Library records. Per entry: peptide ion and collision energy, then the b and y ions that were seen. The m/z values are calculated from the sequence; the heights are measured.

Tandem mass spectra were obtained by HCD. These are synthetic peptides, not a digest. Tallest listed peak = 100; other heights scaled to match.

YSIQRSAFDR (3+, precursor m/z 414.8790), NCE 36
175.12 87 y1
290.15 8 y2
376.20 5 y6^2
437.21 11 y3
440.23 29 y7^2
496.77 34 y8^2
508.25 11 y4
540.28 100 y9^2
595.28 37 y5

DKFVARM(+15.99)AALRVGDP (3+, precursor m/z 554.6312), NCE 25
116.07 12 y1
244.13 24 b2
359.21 2 b6^2
391.20 9 b3
432.72 1 b7^2
468.24 3 b8^2
490.27 4 b4
503.76 3 b9^2
543.29 5 y5
551.30 3 y10^2
586.81 19 y11^2
636.35 41 y12^2
638.35 1 b11^2
656.37 3 y6
709.88 100 y13^2
727.41 2 y7
773.91 12 b14^2

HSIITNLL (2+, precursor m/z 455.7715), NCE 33
132.10 74 y1
225.10 54 b2
245.19 29 y2
276.66 6 b5^2
338.18 77 b3
451.27 86 b4
552.31 21 b5
666.36 100 b6
779.44 21 b7

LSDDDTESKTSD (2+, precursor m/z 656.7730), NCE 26
134.04 8 y1
201.12 56 b2
221.08 30 y2
316.15 13 b3
322.12 14 y3
431.18 20 b4
450.22 20 y4
496.21 1 b9^2
537.25 46 y5
546.20 19 b5
546.74 6 b10^2
556.71 4 y10^2
590.25 10 b11^2
600.23 12 y11^2
647.25 8 b6
666.29 33 y6
767.34 45 y7
776.29 9 b7
863.33 5 b8
882.37 34 y8
991.42 10 b9
997.40 39 y9
1092.47 23 b10
1112.42 100 y10
1179.50 3 b11
1199.45 80 y11

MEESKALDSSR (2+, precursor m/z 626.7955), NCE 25
175.12 7 y1
261.09 54 b2
262.15 3 y2
349.18 79 y3
388.72 4 y7^2
390.13 31 b3
432.23 20 y8^2
464.21 24 y4
477.16 21 b4
496.75 78 y9^2
561.28 30 y10^2
577.29 36 y5
605.26 22 b5
648.33 100 y6
676.30 18 b6
776.43 24 y7
789.38 14 b7
863.46 55 y8
904.41 56 b8
992.50 35 y9
1121.54 8 y10

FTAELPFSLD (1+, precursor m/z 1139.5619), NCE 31
247.13 5 y2
249.12 9 b2
320.16 5 b3
334.16 8 y3
449.20 33 b4
481.23 7 y4
562.29 10 b5
578.28 100 y5
659.34 2 b6
691.37 14 y6
893.44 4 b8

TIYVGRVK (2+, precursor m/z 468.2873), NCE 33
147.11 3 y1
215.14 17 b2
361.22 7 y6^2
378.20 3 b3
417.76 2 y7^2
459.30 21 y4
558.37 29 y5
721.44 100 y6
834.52 2 y7

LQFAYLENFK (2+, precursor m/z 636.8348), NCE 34
147.11 13 y1
242.15 93 b2
294.18 18 y2
389.22 14 b3
407.21 1 y6^2
408.22 39 y3
537.27 33 y4
650.35 34 y5
813.41 45 y6
884.45 46 y7
1031.52 100 y8
1159.58 1 y9

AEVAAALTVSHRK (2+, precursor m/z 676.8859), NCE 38
147.11 29 y1
201.09 100 b2
300.16 52 b3
371.19 18 b4
440.27 11 y3
442.23 18 b5
491.79 9 y9^2
513.27 8 b6
527.30 28 y4
626.37 20 y5
727.42 52 y6
840.51 51 y7
911.54 57 y8
982.58 51 y9
1053.62 58 y10
1152.68 11 y11